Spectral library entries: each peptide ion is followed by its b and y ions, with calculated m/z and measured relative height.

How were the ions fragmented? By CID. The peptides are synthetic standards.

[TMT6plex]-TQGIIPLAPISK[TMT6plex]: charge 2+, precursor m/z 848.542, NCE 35
peak 331.218 / 3 b1
peak 376.276 / 5 y1
peak 459.276 / 6 b2
peak 463.308 / 11 y2
peak 516.298 / 12 b3
peak 629.382 / 52 b4
peak 673.445 / 48 y4
peak 742.466 / 86 b5
peak 744.482 / 15 y5
peak 857.566 / 3 y6
peak 952.603 / 11 b7
peak 954.619 / 100 y7
peak 1023.640 / 23 b8
peak 1067.703 / 21 y8
peak 1180.787 / 3 y9
peak 1233.777 / 3 b10
peak 1237.808 / 13 y10
peak 1320.809 / 2 b11
peak 1365.867 / 3 y11

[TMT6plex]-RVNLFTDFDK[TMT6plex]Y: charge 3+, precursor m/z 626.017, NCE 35
peak 300.195 / 2 b3^2
peak 356.737 / 2 b4^2
peak 386.271 / 1 b1
peak 430.271 / 7 b5^2
peak 458.734 / 4 y5^2
peak 480.795 / 5 b6^2
peak 538.309 / 100 b7^2
peak 539.339 / 39 y2
peak 582.792 / 5 y7^2
peak 599.383 / 2 b3
peak 611.843 / 9 b8^2
peak 654.366 / 11 y3
peak 669.356 / 27 b9^2
peak 696.356 / 2 y9^2
peak 712.467 / 2 b4
peak 801.434 / 33 y4
peak 847.985 / 1 b10^2
peak 859.535 / 13 b5
peak 916.461 / 6 y5
peak 1017.509 / 5 y6
peak 1075.610 / 3 b7
peak 1337.705 / 1 b9

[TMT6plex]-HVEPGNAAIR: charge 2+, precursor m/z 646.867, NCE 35
peak 272.664 / 5 y5^2
peak 288.203 / 4 y2
peak 301.174 / 4 y6^2
peak 349.701 / 2 y7^2
peak 359.240 / 3 y3
peak 367.229 / 38 b1
peak 375.211 / 1 b5^2
peak 414.222 / 2 y8^2
peak 430.277 / 6 y4
peak 432.232 / 9 b6^2
peak 463.756 / 1 y9^2
peak 466.298 / 30 b2
peak 467.751 / 30 b7^2
peak 503.269 / 22 b8^2
peak 544.320 / 10 y5
peak 559.811 / 2 b9^2
peak 595.340 / 85 b3
peak 601.342 / 6 y6
peak 692.393 / 4 b4
peak 698.394 / 100 y7
peak 749.414 / 2 b5
peak 827.437 / 42 y8
peak 863.457 / 4 b6
peak 926.505 / 54 y9
peak 934.494 / 9 b7
peak 1005.531 / 20 b8
peak 1118.616 / 22 b9

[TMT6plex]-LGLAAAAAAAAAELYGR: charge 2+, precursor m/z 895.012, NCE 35
peak 343.254 / 38 b1
peak 395.204 / 7 y3
peak 400.276 / 48 b2
peak 508.288 / 40 y4
peak 513.360 / 76 b3
peak 532.280 / 6 y11^2
peak 567.799 / 2 y12^2
peak 584.397 / 82 b4
peak 603.317 / 3 y13^2
peak 637.330 / 11 y5
peak 638.836 / 3 y14^2
peak 655.434 / 86 b5
peak 695.378 / 4 y15^2
peak 708.367 / 23 y6
peak 723.889 / 1 y16^2
peak 726.471 / 81 b6
peak 779.405 / 28 y7
peak 797.508 / 68 b7
peak 850.442 / 53 y8
peak 868.545 / 68 b8
peak 921.479 / 70 y9
peak 939.582 / 47 b9
peak 992.516 / 71 y10
peak 1010.620 / 34 b10
peak 1063.553 / 79 y11
peak 1081.657 / 27 b11
peak 1134.590 / 98 y12
peak 1152.694 / 14 b12
peak 1205.627 / 100 y13
peak 1276.664 / 87 y14
peak 1281.736 / 32 b13
peak 1389.749 / 19 y15
peak 1394.820 / 11 b14
peak 1446.770 / 83 y16
peak 1557.884 / 4 b15
peak 1614.905 / 8 b16

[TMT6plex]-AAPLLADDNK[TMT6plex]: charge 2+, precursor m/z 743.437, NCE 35
peak 301.207 / 32 b1
peak 372.244 / 56 b2
peak 376.276 / 9 y1
peak 469.297 / 2 b3
peak 490.319 / 100 y2
peak 557.819 / 8 y8^2
peak 582.381 / 16 b4
peak 593.337 / 4 y9^2
peak 605.346 / 58 y3
peak 695.465 / 23 b5
peak 720.373 / 20 y4
peak 766.502 / 11 b6
peak 791.410 / 25 y5
peak 881.529 / 41 b7
peak 904.494 / 23 y6
peak 996.556 / 75 b8
peak 1017.578 / 5 y7
peak 1110.599 / 5 b9
peak 1114.631 / 100 y8
peak 1185.668 / 25 y9

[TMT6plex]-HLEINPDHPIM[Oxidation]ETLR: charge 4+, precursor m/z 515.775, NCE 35
peak 175.119 / 1 y1
peak 195.129 / 1 y3^2
peak 240.660 / 2 b2^2
peak 305.182 / 41 b3^2
peak 338.180 / 4 y8^3
peak 361.724 / 28 b4^2
peak 367.229 / 27 b1
peak 376.522 / 3 y9^3
peak 389.251 / 3 y3
peak 395.879 / 10 b8^3
peak 408.873 / 9 y10^3
peak 418.745 / 40 b5^2
peak 428.230 / 1 b9^3
peak 438.236 / 45 y7^2
peak 446.887 / 5 y11^3
peak 465.924 / 9 b10^3
peak 467.271 / 1 b6^2
peak 480.313 / 14 b2
peak 484.582 / 6 y12^3
peak 506.766 / 14 y8^2
peak 524.785 / 5 b7^2
peak 557.950 / 1 b12^3
peak 564.279 / 4 y9^2
peak 565.291 / 4 y14^3
peak 593.314 / 21 b8^2
peak 609.356 / 41 b3
peak 612.806 / 100 y10^2
peak 629.328 / 2 b14^3
peak 665.329 / 11 y5
peak 669.827 / 56 y11^2
peak 722.440 / 10 b4
peak 726.369 / 40 y12^2
peak 778.413 / 2 y6
peak 790.891 / 6 y13^2
peak 836.483 / 5 b5
peak 875.466 / 8 y7
peak 1012.524 / 1 y8
peak 1048.562 / 3 b7